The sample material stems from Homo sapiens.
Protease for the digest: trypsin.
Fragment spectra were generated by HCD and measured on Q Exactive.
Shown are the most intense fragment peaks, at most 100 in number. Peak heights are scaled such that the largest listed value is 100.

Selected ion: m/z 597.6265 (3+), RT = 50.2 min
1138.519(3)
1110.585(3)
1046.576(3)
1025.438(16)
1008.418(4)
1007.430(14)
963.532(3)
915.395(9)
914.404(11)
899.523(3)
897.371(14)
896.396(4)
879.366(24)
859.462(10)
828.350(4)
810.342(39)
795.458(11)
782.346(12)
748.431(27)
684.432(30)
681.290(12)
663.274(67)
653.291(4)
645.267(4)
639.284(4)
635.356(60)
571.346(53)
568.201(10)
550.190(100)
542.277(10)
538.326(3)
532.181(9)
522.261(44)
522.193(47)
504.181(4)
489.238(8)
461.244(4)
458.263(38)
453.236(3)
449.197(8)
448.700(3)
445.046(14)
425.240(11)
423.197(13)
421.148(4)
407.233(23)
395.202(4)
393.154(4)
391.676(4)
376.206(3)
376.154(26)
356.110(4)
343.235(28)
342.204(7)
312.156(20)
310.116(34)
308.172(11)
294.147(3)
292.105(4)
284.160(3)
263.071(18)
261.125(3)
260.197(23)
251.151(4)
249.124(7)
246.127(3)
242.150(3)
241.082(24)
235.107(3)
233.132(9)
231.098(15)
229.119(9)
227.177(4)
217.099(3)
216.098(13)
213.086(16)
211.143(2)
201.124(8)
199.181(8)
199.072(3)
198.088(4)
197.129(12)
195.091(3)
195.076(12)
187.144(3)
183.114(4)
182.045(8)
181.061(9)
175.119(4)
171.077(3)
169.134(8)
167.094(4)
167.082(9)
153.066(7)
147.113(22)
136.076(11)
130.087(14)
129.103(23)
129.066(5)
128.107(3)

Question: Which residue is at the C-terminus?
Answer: K, lysine.

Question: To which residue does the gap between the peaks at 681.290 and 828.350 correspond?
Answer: Delta = 147.060; match: phenylalanine (F) (residue mass 147.068).

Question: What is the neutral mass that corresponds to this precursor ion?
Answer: Mass (neutral) 1789.858 Da, computed as (m/z − 1.00728) × 3.

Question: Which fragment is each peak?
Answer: y1 +K 147.113; y2 +L 260.197; y3 +M[+15.9949] 407.233; y4 +D 522.261; y5 +L 635.356; y6 +L 748.431; y8 +SQ 963.532; y9 +F 1110.585; b5 568.201; b6 +L 681.290; b7 +F 828.350; b8 +S 915.395; y1-H2O 129.103; y1-NH3 130.087; y3-CH4SO 343.235; y4-CH4SO 458.263; y5-CH4SO 571.346; y6-CH4SO 684.432; y7-NH3 859.462; y8-CH4SO 899.523; b2-H2O 241.082; b3-H2O 356.110; b5-H2O 550.190; b6-H2O 663.274; b7-H2O 810.342; b8-H2O 897.371; b8-H2O^2 449.197; b9-H2O 1025.438; b10-H2O 1138.519; a2 231.098; a6 653.291; int. SQ-H2O 198.088; int. LL-CO 199.181; int. LD-CO 201.124; int. SQ 216.098; int. FS-H2O 217.099; int. LL 227.177; int. LD 229.119; int. M[+15.9949]L-CO 233.132; int. FS 235.107; int. QL 242.150; int. HL 251.151; int. M[+15.9949]L 261.125; int. DM[+15.9949] 263.071; int. GHL 308.172; int. DGH 310.116; int. LLD 342.204; int. LDM[+15.9949] 376.154; int. DGHL 423.197; int. LLDM[+15.9949] 489.238

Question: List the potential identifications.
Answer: EEDGHLFSQLLDM[+15.9949]LK, secure, 99%

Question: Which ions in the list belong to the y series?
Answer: y1, y2, y3, y4, y5, y6, y8 and y9.

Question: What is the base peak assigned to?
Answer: For m/z 550.190, the assignment is b5-H2O: the first 5 residues (EEDGH), charge 1+ after loss of water.

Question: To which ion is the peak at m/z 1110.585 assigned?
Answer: That peak, m/z 1110.585, is y9: the last 9 residues (FSQLLDMLK), charge 1+.

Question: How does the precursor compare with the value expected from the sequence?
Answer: We calculate m/z 597.6258, so the error is +1.1 ppm.